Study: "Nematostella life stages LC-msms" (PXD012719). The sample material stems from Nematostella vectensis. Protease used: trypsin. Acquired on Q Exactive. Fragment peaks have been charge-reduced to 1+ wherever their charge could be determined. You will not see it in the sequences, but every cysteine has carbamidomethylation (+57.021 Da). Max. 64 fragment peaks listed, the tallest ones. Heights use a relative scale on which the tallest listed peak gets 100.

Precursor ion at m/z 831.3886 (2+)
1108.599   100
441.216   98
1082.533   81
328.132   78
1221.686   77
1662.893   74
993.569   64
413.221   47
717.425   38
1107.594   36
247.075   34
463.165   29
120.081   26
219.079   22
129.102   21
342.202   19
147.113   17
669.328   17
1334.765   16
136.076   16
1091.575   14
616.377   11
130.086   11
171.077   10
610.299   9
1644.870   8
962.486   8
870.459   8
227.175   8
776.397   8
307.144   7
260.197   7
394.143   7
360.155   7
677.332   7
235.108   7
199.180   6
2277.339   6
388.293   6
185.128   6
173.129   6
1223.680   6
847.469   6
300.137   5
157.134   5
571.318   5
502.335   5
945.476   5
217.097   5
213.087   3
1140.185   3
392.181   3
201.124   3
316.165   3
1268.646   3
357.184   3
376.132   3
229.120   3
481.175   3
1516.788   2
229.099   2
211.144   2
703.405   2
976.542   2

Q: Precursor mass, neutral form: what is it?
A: (m/z − 1.00728) × 2 = 1660.763 Da.

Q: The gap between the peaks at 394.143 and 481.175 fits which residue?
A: They sit 87.032 apart, and that matches serine (S) (residue mass 87.032).

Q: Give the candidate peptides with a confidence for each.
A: DMFSVPDFIGFVCK 99%

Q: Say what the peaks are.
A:
ion	m/z
imm(F)	120.081
y1-18	129.102
y1-17	130.086
y1	147.113
a2	219.079
b2	247.075
y2	307.144
int. PDF	360.155
b3-18	376.132
b3	394.143
b4-18	463.165
b4	481.175
y5	610.299
int. PDFIGF	677.332
y7	870.459
y9	1082.533
y11	1268.646

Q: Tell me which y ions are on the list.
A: y1, y2, y5, y7, y9 and y11.

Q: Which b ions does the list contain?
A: b2, b3 and b4.

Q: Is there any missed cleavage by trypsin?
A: Zero.

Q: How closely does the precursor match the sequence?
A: That is an error of -0.2 ppm, since the calculated m/z is 831.3887.